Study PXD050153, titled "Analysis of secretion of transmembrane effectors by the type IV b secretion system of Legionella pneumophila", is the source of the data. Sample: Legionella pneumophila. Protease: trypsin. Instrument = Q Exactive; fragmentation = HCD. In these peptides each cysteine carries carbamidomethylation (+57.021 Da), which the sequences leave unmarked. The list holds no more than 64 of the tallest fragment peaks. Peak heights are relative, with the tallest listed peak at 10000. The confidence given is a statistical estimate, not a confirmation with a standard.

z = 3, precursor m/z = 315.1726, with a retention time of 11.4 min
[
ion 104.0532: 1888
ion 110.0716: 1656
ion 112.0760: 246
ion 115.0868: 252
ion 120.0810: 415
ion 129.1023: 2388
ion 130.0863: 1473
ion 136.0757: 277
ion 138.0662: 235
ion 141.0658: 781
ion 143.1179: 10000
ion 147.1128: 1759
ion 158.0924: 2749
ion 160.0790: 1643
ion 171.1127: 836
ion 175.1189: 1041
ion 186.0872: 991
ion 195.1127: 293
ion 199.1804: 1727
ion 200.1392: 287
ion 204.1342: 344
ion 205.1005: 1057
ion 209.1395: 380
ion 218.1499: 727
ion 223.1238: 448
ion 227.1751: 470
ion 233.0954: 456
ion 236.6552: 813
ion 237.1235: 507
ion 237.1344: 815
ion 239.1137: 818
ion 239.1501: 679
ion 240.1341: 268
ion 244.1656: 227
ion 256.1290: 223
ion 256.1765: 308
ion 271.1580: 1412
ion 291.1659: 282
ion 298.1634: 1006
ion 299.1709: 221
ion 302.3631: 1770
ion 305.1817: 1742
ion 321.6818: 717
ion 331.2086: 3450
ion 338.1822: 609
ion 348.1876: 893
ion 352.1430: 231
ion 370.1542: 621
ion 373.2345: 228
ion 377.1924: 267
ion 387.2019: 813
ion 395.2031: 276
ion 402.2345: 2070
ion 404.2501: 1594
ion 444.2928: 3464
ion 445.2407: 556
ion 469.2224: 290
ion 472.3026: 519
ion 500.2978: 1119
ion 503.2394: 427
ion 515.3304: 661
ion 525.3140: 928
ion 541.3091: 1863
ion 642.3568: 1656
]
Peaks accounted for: y1 at 147.11 | y2 at 218.15 | y3 at 305.18 | y4 at 404.25 | y5 at 541.31 | y5(2+) at 271.16 | y6 at 642.36 | y6(2+) at 321.68 | y7(2+) at 387.20 | b2 at 171.11 | y1-H2O at 129.10 | y1-NH3 at 130.09 | y2-H2O at 200.14 | a2 at 143.12 | int. MT-CO at 205.10 | int. HV-CO at 209.14 | int. MT at 233.10 | int. HV at 237.13 | int. TH at 239.11 | int. THV at 338.18 | int. MTH-H2O at 352.14 | int. MTH at 370.15 | int. HVSA at 395.20 | int. MTHV at 469.22 | imm(M) at 104.05 | imm(H) at 110.07
Sequence: GIMTHVSAK
Estimated confidence: confident, 99%
Molecular formula: C40H70N12O12S; Monoisotopic mass: 942.4957 Da; Mass error: +0.3 ppm; Explained intensity: 53%; Backbone bonds with an ion: 7 of 8; From protein: Small ribosomal subunit protein uS8 (rpsH, Q5ZYM9); Protein positions: 110-118; Taxon: Legionella pneumophila